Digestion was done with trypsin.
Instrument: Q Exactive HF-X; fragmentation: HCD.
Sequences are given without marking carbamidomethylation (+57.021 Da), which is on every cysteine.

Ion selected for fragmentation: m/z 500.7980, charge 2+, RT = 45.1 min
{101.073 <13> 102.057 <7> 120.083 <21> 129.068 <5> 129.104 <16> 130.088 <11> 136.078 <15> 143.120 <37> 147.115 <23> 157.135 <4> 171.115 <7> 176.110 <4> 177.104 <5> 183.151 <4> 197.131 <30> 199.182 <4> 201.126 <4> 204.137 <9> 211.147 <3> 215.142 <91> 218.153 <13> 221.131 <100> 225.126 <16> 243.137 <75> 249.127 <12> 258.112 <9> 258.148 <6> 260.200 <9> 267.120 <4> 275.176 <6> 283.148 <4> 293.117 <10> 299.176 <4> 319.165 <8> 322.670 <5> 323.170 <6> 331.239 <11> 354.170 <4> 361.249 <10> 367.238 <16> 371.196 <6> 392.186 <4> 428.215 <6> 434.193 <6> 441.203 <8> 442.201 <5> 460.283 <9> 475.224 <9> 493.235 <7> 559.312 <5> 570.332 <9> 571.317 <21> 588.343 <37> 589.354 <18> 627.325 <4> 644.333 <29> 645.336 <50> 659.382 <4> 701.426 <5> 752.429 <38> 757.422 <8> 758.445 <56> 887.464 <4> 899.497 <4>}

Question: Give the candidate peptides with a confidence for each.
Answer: ELGIQELAK (prob. 0.90)

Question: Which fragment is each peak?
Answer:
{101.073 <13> [Q immonium] 102.057 <7> [a1] 120.083 <21> [?] 129.068 <5> [?] 129.104 <16> [y1-H2O] 130.088 <11> [y1-NH3] 136.078 <15> [?] 143.120 <37> [?] 147.115 <23> [y1] 157.135 <4> [?] 171.115 <7> [?] 176.110 <4> [?] 177.104 <5> [?] 183.151 <4> [?] 197.131 <30> [?] 199.182 <4> [?] 201.126 <4> [y2-NH3] 204.137 <9> [?] 211.147 <3> [?] 215.142 <91> [a2] 218.153 <13> [y2] 221.131 <100> [?] 225.126 <16> [b2-H2O] 243.137 <75> [b2] 249.127 <12> [?] 258.112 <9> [?] 258.148 <6> [?] 260.200 <9> [?] 267.120 <4> [?] 275.176 <6> [?] 283.148 <4> [?] 293.117 <10> [?] 299.176 <4> [int. GIQ] 319.165 <8> [?] 322.670 <5> [?] 323.170 <6> [?] 331.239 <11> [y3] 354.170 <4> [?] 361.249 <10> [?] 367.238 <16> [?] 371.196 <6> [int. IQE] 392.186 <4> [?] 428.215 <6> [?] 434.193 <6> [?] 441.203 <8> [?] 442.201 <5> [?] 460.283 <9> [y4] 475.224 <9> [?] 493.235 <7> [?] 559.312 <5> [?] 570.332 <9> [y5-H2O] 571.317 <21> [y5-NH3] 588.343 <37> [y5] 589.354 <18> [?] 627.325 <4> [?] 644.333 <29> [?] 645.336 <50> [?] 659.382 <4> [?] 701.426 <5> [y6] 752.429 <38> [?] 757.422 <8> [?] 758.445 <56> [y7] 887.464 <4> [?] 899.497 <4> [?]}

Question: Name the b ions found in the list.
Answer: b2.

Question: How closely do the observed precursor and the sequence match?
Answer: The theoretical m/z is 500.7873, which gives an error of +21.4 ppm.

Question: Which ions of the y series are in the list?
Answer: y1, y2, y3, y4, y5, y6 and y7.